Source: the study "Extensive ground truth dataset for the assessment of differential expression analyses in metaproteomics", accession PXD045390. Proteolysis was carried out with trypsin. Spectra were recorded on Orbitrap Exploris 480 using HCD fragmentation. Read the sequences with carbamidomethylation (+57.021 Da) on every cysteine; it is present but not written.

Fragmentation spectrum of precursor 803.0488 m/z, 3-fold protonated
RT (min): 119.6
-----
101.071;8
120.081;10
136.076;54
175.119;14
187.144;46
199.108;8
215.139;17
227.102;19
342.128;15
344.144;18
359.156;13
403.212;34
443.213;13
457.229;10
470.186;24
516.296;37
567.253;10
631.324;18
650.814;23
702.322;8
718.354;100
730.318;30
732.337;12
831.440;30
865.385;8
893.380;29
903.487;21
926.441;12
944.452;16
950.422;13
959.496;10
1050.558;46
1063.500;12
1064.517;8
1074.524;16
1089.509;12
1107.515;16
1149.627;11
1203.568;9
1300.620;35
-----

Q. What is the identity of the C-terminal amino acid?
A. The residue is arginine (R).

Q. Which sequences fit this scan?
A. TLPEGPWYYPEDQISDLPMR (confidence 0.99)

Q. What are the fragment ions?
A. 101.07 [imm. Q], 136.08 [imm. Y], 175.12 [y1], 187.14 [a2], 199.11 [internal-PE-CO], 215.14 [b2], 227.10 [internal-PE], 342.13 [internal-PED], 403.21 [y3], 470.19 [internal-PEDQ], 516.30 [y4], 567.25 [internal-PEGPW], 631.32 [y5], 650.81 [y11++], 718.35 [y6], 730.32 [internal-PEGPWY], 831.44 [y7], 926.44 [b8-H2O], 944.45 [b8], 959.50 [y8], 1074.52 [y9], 1089.51 [b9-H2O], 1107.52 [b9], 1203.57 [y10], 1300.62 [y11]
Likely interfering peptide: IDDLVFAITSDAAVR (2+, m/z 803.43): 344.14 [b3], 457.23 [b4], 903.49 [y9], 1050.56 [y10], 1149.63 [y11]